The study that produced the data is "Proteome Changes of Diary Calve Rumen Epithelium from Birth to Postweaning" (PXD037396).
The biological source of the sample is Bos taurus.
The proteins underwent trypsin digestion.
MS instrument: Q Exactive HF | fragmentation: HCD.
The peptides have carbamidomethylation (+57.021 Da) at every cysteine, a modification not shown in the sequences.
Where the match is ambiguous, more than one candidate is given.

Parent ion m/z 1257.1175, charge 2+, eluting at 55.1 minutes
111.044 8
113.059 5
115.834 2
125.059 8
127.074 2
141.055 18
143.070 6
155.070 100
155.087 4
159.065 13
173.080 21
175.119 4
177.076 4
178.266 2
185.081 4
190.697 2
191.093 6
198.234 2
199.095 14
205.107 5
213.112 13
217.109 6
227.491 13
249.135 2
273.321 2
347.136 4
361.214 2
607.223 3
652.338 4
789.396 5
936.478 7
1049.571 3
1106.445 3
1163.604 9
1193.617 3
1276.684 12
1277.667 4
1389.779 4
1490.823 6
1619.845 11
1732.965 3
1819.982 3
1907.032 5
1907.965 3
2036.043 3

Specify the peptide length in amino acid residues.
21 residues.

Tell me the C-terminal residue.
Arginine (R).

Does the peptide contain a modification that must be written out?
None to report.

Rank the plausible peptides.
MSQMESSIETIINIFHQYSVR (prob. 99%)

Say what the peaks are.
1276.684,y10
1619.845,y13
1163.604,y9
936.478,y7
1490.823,y12
789.396,y6
1907.032,y16
652.338,y5
1389.779,y11
175.119,y1
347.136,b3
1049.571,y8
1106.445,b10-H2O
1819.982,y15
1732.965,y14
2036.043,y17
607.223,b5
361.214,y3

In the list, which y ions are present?
y1, y3, y5, y6, y7, y8, y9, y10, y11, y12, y13, y14, y15, y16 and y17.

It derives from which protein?
Protein S100-A9 (S100A9, P28783), residues 5 to 25.

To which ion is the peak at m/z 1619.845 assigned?
The peak at m/z 1619.845 is y13: the last 13 residues (ETIINIFHQYSVR), charge 1+.

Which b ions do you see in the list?
b3 and b5.